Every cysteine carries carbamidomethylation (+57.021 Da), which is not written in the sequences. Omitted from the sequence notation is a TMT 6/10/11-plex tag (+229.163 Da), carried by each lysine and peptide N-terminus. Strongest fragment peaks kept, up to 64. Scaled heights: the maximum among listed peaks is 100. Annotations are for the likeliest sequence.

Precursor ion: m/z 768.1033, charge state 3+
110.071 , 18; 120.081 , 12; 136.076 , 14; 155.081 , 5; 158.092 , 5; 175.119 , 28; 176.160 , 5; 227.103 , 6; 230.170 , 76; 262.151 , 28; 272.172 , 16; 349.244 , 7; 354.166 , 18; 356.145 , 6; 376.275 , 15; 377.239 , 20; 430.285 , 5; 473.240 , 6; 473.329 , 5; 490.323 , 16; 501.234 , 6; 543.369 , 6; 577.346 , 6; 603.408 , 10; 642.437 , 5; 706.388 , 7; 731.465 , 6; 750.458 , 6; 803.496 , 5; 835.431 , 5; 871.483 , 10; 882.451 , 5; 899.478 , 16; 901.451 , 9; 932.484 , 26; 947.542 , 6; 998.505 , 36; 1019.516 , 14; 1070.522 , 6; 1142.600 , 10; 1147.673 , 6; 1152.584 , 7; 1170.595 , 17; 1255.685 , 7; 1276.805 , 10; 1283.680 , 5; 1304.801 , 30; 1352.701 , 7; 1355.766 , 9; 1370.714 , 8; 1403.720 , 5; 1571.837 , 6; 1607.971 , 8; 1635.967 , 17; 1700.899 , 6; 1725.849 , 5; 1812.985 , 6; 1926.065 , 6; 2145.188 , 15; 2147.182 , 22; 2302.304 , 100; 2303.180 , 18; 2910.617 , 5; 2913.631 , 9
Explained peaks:
m/z 175.119: y1 +R
m/z 262.151: y2 +S
m/z 901.451: y7
m/z 998.505: y8 +P
m/z 1355.766: y9 +K
m/z 1571.837: y11 +SE
m/z 1812.985: y13 +IQ
m/z 1926.065: y14 +I
m/z 377.239: b1 +F
m/z 490.323: b2 +I
m/z 603.408: b3 +I
m/z 731.465: b4 +Q
m/z 947.542: b6 +SE
m/z 1304.801: b7 +K
m/z 1635.967: b10 +PPH
m/z 158.092: y1-NH3
m/z 349.244: a1
m/z 1276.805: a7
m/z 1607.971: a10
m/z 2302.304: prec
m/z 110.071: imm H
m/z 120.081: imm F
m/z 136.076: imm Y
m/z 230.170: cleaved tag
Assignment: FIIQSEKPPHYLESR [99%]
Modified residues: only the fixed ones
Formula: C101[13C]8H170N24[15N]2O28
Mass error: -0.3 ppm
Share of listed intensity explained: 57%
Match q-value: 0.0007
Stretches of unproven order: S5-E6, P9-H10, Y11-E13

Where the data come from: The sample material stems from Homo sapiens. Sample conditions: material: esophageal biopsy; multiplexed: Barrett's esophagus, paired adjacent normal and non-Barrett's control biopsies. Proteins were digested with trypsin. The peptides were measured on Q Exactive HF-X. Peaks come from MaxQuant's processed lists, in which most multiply charged fragments are given as 1+.